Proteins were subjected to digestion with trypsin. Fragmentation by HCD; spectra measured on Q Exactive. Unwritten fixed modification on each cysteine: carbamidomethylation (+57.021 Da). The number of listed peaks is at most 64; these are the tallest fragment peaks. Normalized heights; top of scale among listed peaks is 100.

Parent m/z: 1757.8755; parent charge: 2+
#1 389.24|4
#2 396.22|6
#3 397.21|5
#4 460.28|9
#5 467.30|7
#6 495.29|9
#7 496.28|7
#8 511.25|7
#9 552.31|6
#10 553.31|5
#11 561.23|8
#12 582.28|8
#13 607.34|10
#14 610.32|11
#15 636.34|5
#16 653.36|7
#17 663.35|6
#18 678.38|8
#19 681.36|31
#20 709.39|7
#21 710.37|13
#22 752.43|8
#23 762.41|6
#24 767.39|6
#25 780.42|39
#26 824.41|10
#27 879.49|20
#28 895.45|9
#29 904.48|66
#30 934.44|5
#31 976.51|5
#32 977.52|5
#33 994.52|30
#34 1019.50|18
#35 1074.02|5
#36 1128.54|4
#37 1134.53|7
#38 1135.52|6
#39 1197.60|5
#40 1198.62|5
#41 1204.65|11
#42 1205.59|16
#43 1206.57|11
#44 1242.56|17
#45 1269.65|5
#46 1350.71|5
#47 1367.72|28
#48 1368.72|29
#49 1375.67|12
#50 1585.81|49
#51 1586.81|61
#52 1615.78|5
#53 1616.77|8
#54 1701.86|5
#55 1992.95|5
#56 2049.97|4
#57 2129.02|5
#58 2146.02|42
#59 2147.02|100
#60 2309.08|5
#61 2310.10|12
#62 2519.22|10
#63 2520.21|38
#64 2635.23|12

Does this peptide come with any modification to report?
None to report.

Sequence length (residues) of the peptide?
35 residues in total.

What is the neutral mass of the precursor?
3513.736 Da, calculated as (m/z − 1.00728) × 2.

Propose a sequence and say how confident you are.
VAGGPLGEVTDPLYPGGSFDPLGLADDPEAFAELK
Confidence: 98%
Lower-ranked matches: none found

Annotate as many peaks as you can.
2147.02: y21 iso1, 904.48: y8, 1586.81: y15 iso1, 1585.81: y15, 2146.02: y21, 780.42: b9, 681.36: b8, 1019.50: y9, 2310.10: y22 iso1, 1375.67: y13, 2519.22: y24, 607.34: y5, 495.29: b6, 460.28: y4, 752.43: a9, 561.23: int(PGGSFD), 678.38: y6, 1134.53: y10, 653.36: a8, 467.30: a6, 663.35: b8-H2O, 762.41: b9-H2O, 552.31: b7, 2129.02: y21-NH3, 1615.78: y31^2+, 397.21: int(PLGE), 2309.08: y22, 389.24: y3

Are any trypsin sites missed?
There are none.

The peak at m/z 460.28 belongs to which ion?
The peak at m/z 460.28 comes from y4, that is, the last 4 residues (AELK), charge 1+.